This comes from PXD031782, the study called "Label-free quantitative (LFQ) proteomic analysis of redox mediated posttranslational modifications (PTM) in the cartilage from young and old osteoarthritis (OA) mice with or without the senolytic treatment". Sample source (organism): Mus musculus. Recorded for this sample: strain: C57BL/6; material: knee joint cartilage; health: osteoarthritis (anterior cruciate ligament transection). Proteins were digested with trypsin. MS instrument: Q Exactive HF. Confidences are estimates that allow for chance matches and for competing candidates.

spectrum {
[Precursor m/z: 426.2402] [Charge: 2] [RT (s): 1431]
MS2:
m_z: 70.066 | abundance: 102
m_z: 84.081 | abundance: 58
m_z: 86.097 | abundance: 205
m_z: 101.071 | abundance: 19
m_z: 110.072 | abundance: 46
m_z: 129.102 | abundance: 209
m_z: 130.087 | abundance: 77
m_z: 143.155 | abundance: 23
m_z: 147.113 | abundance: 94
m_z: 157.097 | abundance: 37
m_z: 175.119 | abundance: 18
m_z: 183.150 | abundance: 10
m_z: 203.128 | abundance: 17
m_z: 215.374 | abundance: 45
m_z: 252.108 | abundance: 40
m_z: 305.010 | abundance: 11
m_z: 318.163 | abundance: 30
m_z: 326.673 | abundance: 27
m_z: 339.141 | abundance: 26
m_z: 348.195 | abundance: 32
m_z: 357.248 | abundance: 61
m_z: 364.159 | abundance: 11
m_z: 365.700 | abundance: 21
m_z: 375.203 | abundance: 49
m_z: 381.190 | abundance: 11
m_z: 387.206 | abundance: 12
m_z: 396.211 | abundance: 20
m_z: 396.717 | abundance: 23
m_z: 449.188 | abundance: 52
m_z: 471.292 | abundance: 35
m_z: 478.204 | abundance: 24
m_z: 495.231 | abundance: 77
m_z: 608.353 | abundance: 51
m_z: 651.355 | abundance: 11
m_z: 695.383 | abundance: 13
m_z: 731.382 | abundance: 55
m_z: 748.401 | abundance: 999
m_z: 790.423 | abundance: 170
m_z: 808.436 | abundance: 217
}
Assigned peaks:
- y1, 147.113
- y3, 357.248
- y4, 471.292
- y5, 608.353
- y6, 695.383
- y6++, 348.195
- b1, 157.097
- b3, 381.190
- b4, 495.231
- y1-NH3, 130.087
- b4-NH3, 478.204
- a1, 129.102
- SHN internal, 339.141
- immonium P, 70.066
- immonium K-NH3, 84.081
- immonium L/I, 86.097
- immonium H, 110.072
Assignment: [Carbamyl]-LSHNPLK, highly likely, 85%
Chemical formula: C37H62N12O11 | Monoisotopic mass: 850.4661 Da | Error: -0.3 ppm | Explained intensity: 38% | Cleavages seen: 5 of 6 | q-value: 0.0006 | Source protein: Chondroadherin (Chad, O55226)